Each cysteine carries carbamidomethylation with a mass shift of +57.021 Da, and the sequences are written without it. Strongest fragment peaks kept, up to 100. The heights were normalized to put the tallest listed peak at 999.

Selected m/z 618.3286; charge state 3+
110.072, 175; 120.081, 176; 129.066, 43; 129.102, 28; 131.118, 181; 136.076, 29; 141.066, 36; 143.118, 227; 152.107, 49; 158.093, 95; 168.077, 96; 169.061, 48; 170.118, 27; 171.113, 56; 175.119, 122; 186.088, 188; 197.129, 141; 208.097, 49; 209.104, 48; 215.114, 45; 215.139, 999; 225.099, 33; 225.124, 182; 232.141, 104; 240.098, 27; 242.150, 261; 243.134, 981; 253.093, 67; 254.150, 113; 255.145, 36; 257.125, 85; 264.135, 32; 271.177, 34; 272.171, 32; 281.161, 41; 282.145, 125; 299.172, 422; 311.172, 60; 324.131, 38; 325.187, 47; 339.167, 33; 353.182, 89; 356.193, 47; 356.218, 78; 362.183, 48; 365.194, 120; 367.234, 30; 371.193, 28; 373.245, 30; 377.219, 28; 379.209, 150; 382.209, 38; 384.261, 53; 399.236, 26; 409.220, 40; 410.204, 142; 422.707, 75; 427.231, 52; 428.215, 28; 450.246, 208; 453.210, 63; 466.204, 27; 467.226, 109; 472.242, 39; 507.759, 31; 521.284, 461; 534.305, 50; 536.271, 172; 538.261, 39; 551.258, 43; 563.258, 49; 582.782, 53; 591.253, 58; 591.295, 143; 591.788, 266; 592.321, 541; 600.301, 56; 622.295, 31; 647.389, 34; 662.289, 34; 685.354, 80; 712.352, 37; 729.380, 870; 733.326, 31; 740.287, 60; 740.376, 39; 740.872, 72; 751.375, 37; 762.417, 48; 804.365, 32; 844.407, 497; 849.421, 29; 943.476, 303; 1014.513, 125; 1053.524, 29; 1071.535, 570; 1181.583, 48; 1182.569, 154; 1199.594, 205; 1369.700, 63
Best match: LELQGIQGAVDHAAAFGR
Conf.: near certain, 99%
Mods: none
Molecular formula: C81H129N25O25
Mass error: +2.6 ppm
Explained intensity: 80%
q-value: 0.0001
Species: Mus musculus
Precursor neutral mass: 1851.964 Da
Order taken from the database: L1-E2, G5-I6
Ion assignments: 110.072 (imm H), 120.081 (imm F), 129.066 (GA internal), 143.118 (GI-CO internal), 158.093 (y1-NH3), 171.113 (GI internal), 175.119 (y1), 186.088 (QG internal), 209.104 (HA internal), 215.114 (y2-NH3), 215.139 (a2), 225.099 (DH-CO internal), 225.124 (b2-H2O), 232.141 (y2), 242.150 (LQ internal), 243.134 (b2), 253.093 (DH internal), 257.125 (QGA internal), 299.172 (LQG internal), 324.131 (DHA internal), 353.182 (ELQ-H2O internal), 356.193 (GIQG internal), 356.218 (b3), 362.183 (y3-NH3), 365.194 (y7^2), 371.193 (ELQ internal), 379.209 (y3), 422.707 (y8^2), 427.231 (QGIQ internal), 428.215 (ELQG internal), 450.246 (y4), 472.242 (y9^2), 507.759 (y10^2), 521.284 (y5), 536.271 (y11^2), 591.295 (y12-H2O^2), 591.788 (y12-NH3^2), 592.321 (y6), 600.301 (y12^2), 685.354 (y14^2), 712.352 (y7-NH3), 729.380 (y7), 740.376 (y15-H2O^2), 740.872 (y15-NH3^2), 844.407 (y8), 943.476 (y9), 1014.513 (y10), 1053.524 (y11-H2O), 1071.535 (y11), 1181.583 (y12-H2O), 1182.569 (y12-NH3), 1199.594 (y12), 1369.700 (y14)

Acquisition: The origin of the sample is Mus musculus. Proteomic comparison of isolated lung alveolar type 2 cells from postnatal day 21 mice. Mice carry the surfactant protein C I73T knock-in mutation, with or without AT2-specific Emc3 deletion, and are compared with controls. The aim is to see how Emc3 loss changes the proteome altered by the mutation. The sample: strain: C57BL/6J; material: isolated lung alveolar type 2 cells; genotype: Sftpc I73T knock-in (I73T/CreERT). Proteins were subjected to digestion with trypsin. Acquisition: HCD on Q Exactive HF.